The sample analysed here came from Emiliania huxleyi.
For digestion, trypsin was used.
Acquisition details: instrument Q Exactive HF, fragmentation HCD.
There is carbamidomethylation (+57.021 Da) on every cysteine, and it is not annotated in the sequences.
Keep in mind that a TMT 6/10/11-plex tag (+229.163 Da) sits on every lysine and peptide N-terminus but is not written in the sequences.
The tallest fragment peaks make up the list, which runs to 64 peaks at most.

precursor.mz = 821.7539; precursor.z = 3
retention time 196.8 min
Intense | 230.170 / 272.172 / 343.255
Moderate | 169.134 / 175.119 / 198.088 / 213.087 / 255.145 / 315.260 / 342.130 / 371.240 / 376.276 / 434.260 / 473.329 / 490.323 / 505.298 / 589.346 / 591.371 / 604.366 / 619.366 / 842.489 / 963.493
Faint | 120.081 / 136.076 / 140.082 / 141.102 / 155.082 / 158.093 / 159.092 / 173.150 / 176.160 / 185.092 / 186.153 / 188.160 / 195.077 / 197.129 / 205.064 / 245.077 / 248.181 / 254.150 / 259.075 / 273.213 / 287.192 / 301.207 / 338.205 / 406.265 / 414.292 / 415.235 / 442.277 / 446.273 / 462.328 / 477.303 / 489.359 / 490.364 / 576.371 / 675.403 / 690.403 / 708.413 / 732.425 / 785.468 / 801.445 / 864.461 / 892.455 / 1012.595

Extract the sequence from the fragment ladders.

With m/z 821.7539 and charge 3+, the precursor has a neutral mass of 2462.240 Da.

y series, read from the C-terminus, beginning at water plus a proton (19.018):
y1 175.119: +156.101 = R
y2 272.172: +97.053 = P
y3 371.240: +99.068 = V
y4 442.277: +71.037 = A
y5 589.346: +147.069 = F
y7 785.468: +196.122 = possibly P + V
y8 842.489: +57.021 = G
y10 1012.595: +170.106 = possibly A + V, or G + L/I
Gap from the last y ion to MH+: 1450.65 = a stretch that the mass alone does not identify

b ladder from the N-terminus, baseline proton = 1.007:
b1 287.192: +286.185 = G with the terminal +229.16
b2 434.260: +147.068 = F
b3 505.298: +71.038 = A
b4 604.366: +99.068 = V
b5 675.403: +71.037 = A
b6 732.425: +57.022 = G
b7 892.455: +160.030 = C(+57.02)
b8 963.493: +71.038 = A

The complement of y 1012.595 lies 488.17 from b 963.493: a stretch that the mass alone does not identify

Combined: GFAVAGCA[488.17 Da][170.106 Da]G[196.122 Da]FAVPR. These steps give only the mass of each gap.

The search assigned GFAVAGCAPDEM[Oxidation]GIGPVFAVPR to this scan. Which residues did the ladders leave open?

488.17 = PDEM[Oxidation] (calculated 488.158)
170.106 = GI (calculated 170.106)
196.122 = PV (calculated 196.121)
Calculated mass 2462.229 Da; observed 2462.240 Da.

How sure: 0.99
Assigned peaks:
* 120.081 = imm. F
* 158.093 = y1-NH3
* 175.119 = y1
* 230.170 = intact tag
* 254.150 = int GPV
* 255.145 = y2-NH3
* 272.172 = y2
* 287.192 = b1
* 342.130 = int PDE
* 371.240 = y3
* 406.265 = a2
* 415.235 = int PVFA
* 434.260 = b2
* 442.277 = y4
* 477.303 = a3
* 505.298 = b3
* 576.371 = a4
* 589.346 = y5
* 604.366 = b4
* 675.403 = b5
* 732.425 = b6
* 785.468 = y7
* 842.489 = y8
* 864.461 = a7
* 892.455 = b7
* 963.493 = b8
* 1012.595 = y10